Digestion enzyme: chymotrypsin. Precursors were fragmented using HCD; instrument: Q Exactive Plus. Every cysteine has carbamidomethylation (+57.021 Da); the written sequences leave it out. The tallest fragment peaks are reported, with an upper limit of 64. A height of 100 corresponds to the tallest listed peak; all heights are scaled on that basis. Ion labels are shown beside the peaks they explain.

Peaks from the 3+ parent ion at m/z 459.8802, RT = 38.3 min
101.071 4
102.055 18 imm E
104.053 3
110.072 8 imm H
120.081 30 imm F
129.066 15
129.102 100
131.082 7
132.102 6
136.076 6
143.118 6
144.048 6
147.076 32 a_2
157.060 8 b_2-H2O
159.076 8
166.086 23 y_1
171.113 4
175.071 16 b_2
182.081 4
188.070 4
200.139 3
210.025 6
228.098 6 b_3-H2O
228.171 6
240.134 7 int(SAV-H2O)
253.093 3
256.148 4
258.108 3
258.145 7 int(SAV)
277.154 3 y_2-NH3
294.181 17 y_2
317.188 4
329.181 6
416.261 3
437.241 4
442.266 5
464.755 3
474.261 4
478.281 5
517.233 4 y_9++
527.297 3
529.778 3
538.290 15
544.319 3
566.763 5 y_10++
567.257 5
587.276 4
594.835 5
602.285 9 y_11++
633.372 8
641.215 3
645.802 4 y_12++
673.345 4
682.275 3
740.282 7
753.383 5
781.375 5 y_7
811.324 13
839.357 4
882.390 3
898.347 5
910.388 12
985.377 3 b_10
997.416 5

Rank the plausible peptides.
SSAVDHGSDEVKF, almost certain, 99%

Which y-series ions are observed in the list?
y1, y2, y7, y9, y10, y11 and y12.

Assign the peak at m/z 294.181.
m/z 294.181 is y_2: the last 2 residues (KF), charge 1+.